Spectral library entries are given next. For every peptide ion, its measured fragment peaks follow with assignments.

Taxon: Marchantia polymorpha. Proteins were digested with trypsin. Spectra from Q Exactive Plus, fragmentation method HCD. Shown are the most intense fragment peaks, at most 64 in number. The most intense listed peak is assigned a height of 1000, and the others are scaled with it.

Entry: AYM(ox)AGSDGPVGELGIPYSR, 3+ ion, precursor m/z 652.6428
101.071 = 46
102.055 = 95 immonium E
120.081 = 110
129.102 = 75
130.065 = 101
130.086 = 44
136.075 = 101 immonium Y
143.117 = 59
147.112 = 80
157.133 = 64
159.076 = 47 internal-GE-CO
169.133 = 48 internal-PV-CO
170.044 = 36
173.128 = 73
175.118 = 162 y1
183.113 = 53
185.128 = 45
187.071 = 155 internal-GE
197.128 = 45 internal-PV
201.123 = 102
207.112 = 72 a2
211.009 = 50
215.138 = 60
229.117 = 44
233.127 = 38 internal-PY-CO
235.107 = 47 b2
254.149 = 42 internal-GPV
261.122 = 43 internal-PY
261.636 = 230 y4²⁺
284.168 = 37
300.154 = 49 internal-GEL
357.175 = 40 internal-GELG
382.142 = 106 b3
410.667 = 40
425.215 = 39 y3
433.670 = 46
453.181 = 54 b4
483.204 = 40
505.240 = 119 y4-NH3
522.265 = 1000 y4
584.268 = 34
635.352 = 132 y5
648.341 = 36
692.370 = 799 y6
705.278 = 47 b8-CH4SO
751.271 = 54 b8-H2O
760.421 = 35
761.414 = 41
762.427 = 37
769.279 = 164 b8
770.294 = 36
805.455 = 240 y7
875.501 = 48
934.498 = 60 y8
947.386 = 40 b10-H2O
965.400 = 65 b10
991.517 = 246 y9
1003.547 = 37
1004.540 = 45
1017.510 = 40
1022.420 = 37 b11
1090.572 = 51
1103.606 = 40
1151.455 = 68 b12
Est. probability: 99%